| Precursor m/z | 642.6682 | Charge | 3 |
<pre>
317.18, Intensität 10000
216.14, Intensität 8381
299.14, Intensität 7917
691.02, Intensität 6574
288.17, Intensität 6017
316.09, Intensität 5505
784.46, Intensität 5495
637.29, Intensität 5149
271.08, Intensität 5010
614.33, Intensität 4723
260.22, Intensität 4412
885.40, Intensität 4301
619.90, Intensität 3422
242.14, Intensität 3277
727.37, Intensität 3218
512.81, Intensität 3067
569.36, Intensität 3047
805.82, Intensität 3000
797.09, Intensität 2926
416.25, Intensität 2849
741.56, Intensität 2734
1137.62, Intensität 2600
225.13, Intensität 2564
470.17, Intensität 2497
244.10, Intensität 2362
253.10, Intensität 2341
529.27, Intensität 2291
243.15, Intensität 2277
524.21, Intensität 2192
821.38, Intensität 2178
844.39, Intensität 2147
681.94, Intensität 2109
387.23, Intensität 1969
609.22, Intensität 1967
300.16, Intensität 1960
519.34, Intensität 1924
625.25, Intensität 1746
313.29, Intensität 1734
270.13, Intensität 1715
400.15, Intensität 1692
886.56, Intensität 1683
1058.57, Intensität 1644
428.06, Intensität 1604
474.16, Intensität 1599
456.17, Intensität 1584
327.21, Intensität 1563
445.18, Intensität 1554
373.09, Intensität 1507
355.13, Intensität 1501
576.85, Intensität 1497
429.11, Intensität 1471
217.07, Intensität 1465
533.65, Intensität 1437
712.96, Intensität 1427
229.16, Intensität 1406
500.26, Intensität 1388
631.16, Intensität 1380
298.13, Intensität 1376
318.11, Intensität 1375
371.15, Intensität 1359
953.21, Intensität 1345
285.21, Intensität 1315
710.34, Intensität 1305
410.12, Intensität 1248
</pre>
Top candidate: WEEGGETLT(-h2o)PSLDLVGKI
Assignment confidence: low, 50%
Other candidates: WEEGGETLTPSLD(-h2o)LVGKI [very low, 25%]; WEEGGETLTPS(-h2o)LDLVGKI [very low, 10%]
Same sequence; the site is what is uncertain.
Precursor neutral mass: 1924.983 Da
Peak annotations (first sequence):
<pre>
317.18, Intensität 10000 (y(3))
216.14, Intensität 8381 (?)
299.14, Intensität 7917 (y(3)-H2O)
691.02, Intensität 6574 (?)
288.17, Intensität 6017 (a(2))
316.09, Intensität 5505 (b(2))
784.46, Intensität 5495 (?)
637.29, Intensität 5149 (?)
271.08, Intensität 5010 (?)
614.33, Intensität 4723 (?)
260.22, Intensität 4412 (y(2))
885.40, Intensität 4301 (?)
619.90, Intensität 3422 (y(12) 2+)
242.14, Intensität 3277 (y(2)-H2O)
727.37, Intensität 3218 (?)
512.81, Intensität 3067 (y(10) 2+)
569.36, Intensität 3047 (y(11) 2+)
805.82, Intensität 3000 (y(16) 2+ or b(15) 2+)
797.09, Intensität 2926 (?)
416.25, Intensität 2849 (y(4))
741.56, Intensität 2734 (y(15) 2+)
1137.62, Intensität 2600 (y(11))
225.13, Intensität 2564 (?)
470.17, Intensität 2497 (?)
244.10, Intensität 2362 (?)
253.10, Intensität 2341 (?)
529.27, Intensität 2291 (y(5))
243.15, Intensität 2277 (?)
524.21, Intensität 2192 (?)
821.38, Intensität 2178 (?)
844.39, Intensität 2147 (y(8))
681.94, Intensität 2109 (?)
387.23, Intensität 1969 (?)
609.22, Intensität 1967 (?)
300.16, Intensität 1960 (?)
519.34, Intensität 1924 (?)
625.25, Intensität 1746 (?)
313.29, Intensität 1734 (?)
270.13, Intensität 1715 (?)
400.15, Intensität 1692 (?)
886.56, Intensität 1683 (?)
1058.57, Intensität 1644 (?)
428.06, Intensität 1604 (?)
474.16, Intensität 1599 (a(4))
456.17, Intensität 1584 (?)
327.21, Intensität 1563 (?)
445.18, Intensität 1554 (b(3))
373.09, Intensität 1507 (?)
355.13, Intensität 1501 (?)
576.85, Intensität 1497 (?)
429.11, Intensität 1471 (?)
217.07, Intensität 1465 (?)
533.65, Intensität 1437 (?)
712.96, Intensität 1427 (y(14) 2+)
229.16, Intensität 1406 (?)
500.26, Intensität 1388 (?)
631.16, Intensität 1380 (?)
298.13, Intensität 1376 (b(2)-H2O)
318.11, Intensität 1375 (?)
371.15, Intensität 1359 (?)
953.21, Intensität 1345 (?)
285.21, Intensität 1315 (?)
710.34, Intensität 1305 (?)
410.12, Intensität 1248 (?)
</pre>

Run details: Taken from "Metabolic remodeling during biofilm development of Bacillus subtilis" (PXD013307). The sample was prepared from Bacillus subtilis subsp. subtilis NCIB 3610 = ATCC 6051 = DSM 10. Conditions of this sample: strain: NCIB 3610; material: pellicle biofilm cells; time: 28 h. Enzymatic digestion was performed using trypsin. How were the ions fragmented? By HCD. Low-resolution MS/MS; allow 0.5 m/z on fragment masses.